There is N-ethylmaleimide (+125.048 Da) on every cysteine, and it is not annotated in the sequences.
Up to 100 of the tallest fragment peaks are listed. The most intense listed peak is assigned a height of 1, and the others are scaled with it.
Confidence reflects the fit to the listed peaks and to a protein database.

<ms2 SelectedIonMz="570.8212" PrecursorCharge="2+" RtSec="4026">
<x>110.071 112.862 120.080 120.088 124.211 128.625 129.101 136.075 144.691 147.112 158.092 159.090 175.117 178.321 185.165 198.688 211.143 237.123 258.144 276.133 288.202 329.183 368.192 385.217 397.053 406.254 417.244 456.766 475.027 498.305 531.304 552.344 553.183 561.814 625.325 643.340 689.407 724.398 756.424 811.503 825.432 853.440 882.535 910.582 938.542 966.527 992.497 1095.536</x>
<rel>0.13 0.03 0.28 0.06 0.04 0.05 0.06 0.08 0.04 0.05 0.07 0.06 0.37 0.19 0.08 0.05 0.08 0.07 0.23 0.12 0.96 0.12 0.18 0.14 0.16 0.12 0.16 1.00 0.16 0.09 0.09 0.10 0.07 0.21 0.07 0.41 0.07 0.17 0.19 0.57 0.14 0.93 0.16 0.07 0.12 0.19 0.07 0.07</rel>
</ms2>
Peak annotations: 456.766 y7 2+ | 288.202 y2 | 853.440 b7 | 643.340 y5 | 175.117 y1 | 561.814 parent-H2O 2+ | 756.424 y6 | 966.527 b8 | 368.192 b3-NH3 | 724.398 b6 | 417.244 y3 | 385.217 b3 | 498.305 b4 | 211.143 internal IP | 625.325 y5-H2O | 158.092 y1-NH3
Putative peptide: LDRIPEELR
Match confidence: confident
Other contenders: none close
Modified residues: none
Formula: C49H85N15O16
Precursor mass error: -1.8 ppm
Matched intensity: 58%
Bonds covered: 6 of 8
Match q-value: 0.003
Source protein: RHTO0S05e06590g1_1 (FGENESH: predicted gene_12.130, A0A061ASV8)
Position in protein: 88-96
Species: Rhodotorula toruloides
Neutral mass: 1139.628 Da

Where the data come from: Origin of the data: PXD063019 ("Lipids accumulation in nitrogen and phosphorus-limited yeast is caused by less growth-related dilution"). Species listed for the study: Yarrowia lipolytica and Rhodotorula toruloides. Sample conditions: strain: IFO0880; material: cells; method: label-free data-dependent acquisition, Orbitrap Fusion Lumos. Digestion: trypsin. The fragmentation method was HCD.